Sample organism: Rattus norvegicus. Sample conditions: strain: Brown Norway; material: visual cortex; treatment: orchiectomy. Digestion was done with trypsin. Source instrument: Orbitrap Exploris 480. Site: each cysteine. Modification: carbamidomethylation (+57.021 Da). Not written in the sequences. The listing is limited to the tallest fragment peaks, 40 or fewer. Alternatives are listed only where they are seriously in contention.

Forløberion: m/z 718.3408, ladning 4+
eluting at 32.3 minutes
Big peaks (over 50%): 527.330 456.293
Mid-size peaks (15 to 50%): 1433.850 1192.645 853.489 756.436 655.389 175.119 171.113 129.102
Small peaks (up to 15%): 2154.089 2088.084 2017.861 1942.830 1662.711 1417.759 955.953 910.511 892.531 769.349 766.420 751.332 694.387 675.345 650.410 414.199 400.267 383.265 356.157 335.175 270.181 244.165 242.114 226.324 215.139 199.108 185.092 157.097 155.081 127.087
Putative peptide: GGGPSPTSGAPSPSHHSSSGGSSGPTQAPALR - 90%
Mods: none
Chemical formula: C117H184N40O45
Theoretical neutral mass: 2869.3339 Da
Mass error: +0.1 ppm
Bond coverage: 9 of 31
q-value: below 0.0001
Protein match: SH3 and multiple ankyrin repeat domains protein 1 (Shank1, Q9WV48)
Position in protein: 1060-1091
Species: Rattus norvegicus
Order not shown by the fragments: G1-S5, P6-A10, P11-S23, P29-L31
Labelled peaks:
456.29  y4
527.33  y5
655.39  y6
853.49  y8
756.44  y7
171.11  int. PT-CO
175.12  y1
2017.86  b24
356.16  b5
199.11  int. PT
751.33  b10-H2O
155.08  int. GP
769.35  b10
185.09  int. PS
127.09  int. GP-CO
414.20  int. PTSGA
910.51  y9
242.11  int. GPS
157.10  int. PS-CO
1942.83  b23-H2O